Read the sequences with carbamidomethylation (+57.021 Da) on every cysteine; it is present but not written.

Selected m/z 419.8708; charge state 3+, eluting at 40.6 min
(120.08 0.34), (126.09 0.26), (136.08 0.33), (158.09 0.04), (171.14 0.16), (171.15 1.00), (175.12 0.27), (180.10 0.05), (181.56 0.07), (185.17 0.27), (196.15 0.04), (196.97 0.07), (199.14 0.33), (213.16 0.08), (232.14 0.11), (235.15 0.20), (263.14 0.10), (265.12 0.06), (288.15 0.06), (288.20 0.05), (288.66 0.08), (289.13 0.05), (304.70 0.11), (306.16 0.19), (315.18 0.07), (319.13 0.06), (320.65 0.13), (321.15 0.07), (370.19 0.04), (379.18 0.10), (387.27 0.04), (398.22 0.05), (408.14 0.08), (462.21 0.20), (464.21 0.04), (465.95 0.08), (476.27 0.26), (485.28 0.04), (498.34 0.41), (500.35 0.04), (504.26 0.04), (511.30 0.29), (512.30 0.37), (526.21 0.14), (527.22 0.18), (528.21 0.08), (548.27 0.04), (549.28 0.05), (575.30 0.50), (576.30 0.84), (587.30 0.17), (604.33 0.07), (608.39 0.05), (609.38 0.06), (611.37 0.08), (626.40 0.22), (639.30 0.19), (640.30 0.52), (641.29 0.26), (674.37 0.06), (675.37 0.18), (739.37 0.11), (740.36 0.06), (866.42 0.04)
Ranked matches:
1. VYEDFQK(+42.01)MR | 99%
Mods: acetylation on K7; Elemental formula: C56H84N14O17S; Monoisotopic mass: 1256.5860 Da; Matched intensity: 22%; Backbone bonds with an ion: 6 of 8; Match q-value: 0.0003; Protein's organism: Saccharomyces cerevisiae; Measured neutral mass: 1256.591 Da
Ion assignments: y(1) at 175.12, y(2) at 306.16, y(3) at 476.27, y(4) at 604.33, y(6) at 866.42, b(2) at 263.14, y(1)-NH3 at 158.09, y(2)-NH3 at 289.13, y(4)-NH3 at 587.30, a(2) at 235.15, imm F at 120.08, imm K(ac)-NH3 at 126.09, imm Y at 136.08

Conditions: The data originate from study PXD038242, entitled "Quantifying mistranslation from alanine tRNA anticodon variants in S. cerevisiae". The analysed material came from Saccharomyces cerevisiae. The peptides result from digestion with trypsin. Fragmentation was carried out by HCD, with Orbitrap Eclipse as the instrument.